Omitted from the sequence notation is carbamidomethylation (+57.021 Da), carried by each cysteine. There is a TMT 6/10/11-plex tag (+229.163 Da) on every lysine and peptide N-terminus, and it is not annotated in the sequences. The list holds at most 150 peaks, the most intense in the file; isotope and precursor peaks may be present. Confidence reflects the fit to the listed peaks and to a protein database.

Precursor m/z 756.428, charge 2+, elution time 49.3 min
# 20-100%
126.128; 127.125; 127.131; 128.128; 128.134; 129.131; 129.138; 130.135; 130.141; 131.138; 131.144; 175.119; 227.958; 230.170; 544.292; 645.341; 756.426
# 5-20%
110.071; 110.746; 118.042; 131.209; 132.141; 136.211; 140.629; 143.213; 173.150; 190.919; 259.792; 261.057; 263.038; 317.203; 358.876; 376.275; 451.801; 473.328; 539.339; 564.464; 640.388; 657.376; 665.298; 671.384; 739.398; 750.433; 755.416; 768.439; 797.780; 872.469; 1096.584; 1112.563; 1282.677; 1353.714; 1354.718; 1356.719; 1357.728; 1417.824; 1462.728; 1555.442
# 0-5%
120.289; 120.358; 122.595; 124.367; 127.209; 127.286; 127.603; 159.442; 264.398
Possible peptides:
- SVNDVQTYK [0.99]
Theoretical neutral mass: 1510.8397 Da | Share of listed intensity explained: 67% | Bonds covered: 7 of 8 | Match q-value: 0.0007 | Neutral mass: 1510.841 Da | Order not shown by the fragments: N3-D4
Identified fragments:
376.275	y(1)
539.339	y(2)
640.388	y(3)
768.439	y(4)
1096.584	y(7)
317.203	b(1)
645.341	b(4)
872.469	b(6)
750.433	y(4)-H2O
756.426	precursor^2
230.170	tag ion
126.128	reporter ion
127.125	reporter ion
127.131	reporter ion
128.128	reporter ion
128.134	reporter ion
129.131	reporter ion
129.138	reporter ion
130.135	reporter ion
130.141	reporter ion
131.138	reporter ion
131.144	reporter ion
132.141	reporter ion iso1

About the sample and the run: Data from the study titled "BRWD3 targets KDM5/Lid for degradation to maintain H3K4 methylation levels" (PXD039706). The sample was taken from Drosophila melanogaster. Conditions of this sample: material: embryos; time: 18-24 h after egg laying; extract: anti-HA immunoprecipitation; mixed conditions: BRWD3-HA IP and Oregon-R control IP, 3 replicates each. The enzyme used for digestion was trypsin. The peptide ions were fragmented by HCD; the mass spectrometer was Orbitrap Fusion.